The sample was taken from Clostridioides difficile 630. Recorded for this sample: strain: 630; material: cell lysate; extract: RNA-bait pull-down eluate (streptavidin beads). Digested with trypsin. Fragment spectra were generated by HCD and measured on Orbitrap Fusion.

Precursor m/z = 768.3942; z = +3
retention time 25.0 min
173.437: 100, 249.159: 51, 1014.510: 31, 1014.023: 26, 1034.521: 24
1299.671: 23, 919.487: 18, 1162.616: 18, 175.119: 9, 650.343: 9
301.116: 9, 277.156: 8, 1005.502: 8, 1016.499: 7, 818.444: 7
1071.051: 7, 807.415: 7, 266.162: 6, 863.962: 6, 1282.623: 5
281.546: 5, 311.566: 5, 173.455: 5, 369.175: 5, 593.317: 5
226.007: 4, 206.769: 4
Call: YLGNEINSIHKDTSNSELIR, fairly high
Modified residues: none
Error: +2.4 ppm
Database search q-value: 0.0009
From protein: Radical SAM-superfamily protein (CD630_11580, Q18B18)
Location: 19-38
Neutral mass: 2302.161 Da
Stretches of unproven order: Y1-L2, G3-E5, N7-I9, S14-I19
Annotated peaks: 175.119 -> y1; 818.444 -> y7; 919.487 -> y8; 1034.521 -> y9; 1162.616 -> y10; 1299.671 -> y11; 650.343 -> y11 2+; 807.415 -> y14 2+; 863.962 -> y15 2+; 1014.023 -> y18 2+; 277.156 -> b2; 1016.499 -> y9-H2O; 1282.623 -> y11-NH3; 1005.502 -> y18-NH3 2+; 249.159 -> a2; 266.162 -> int. HK; 301.116 -> int. GNE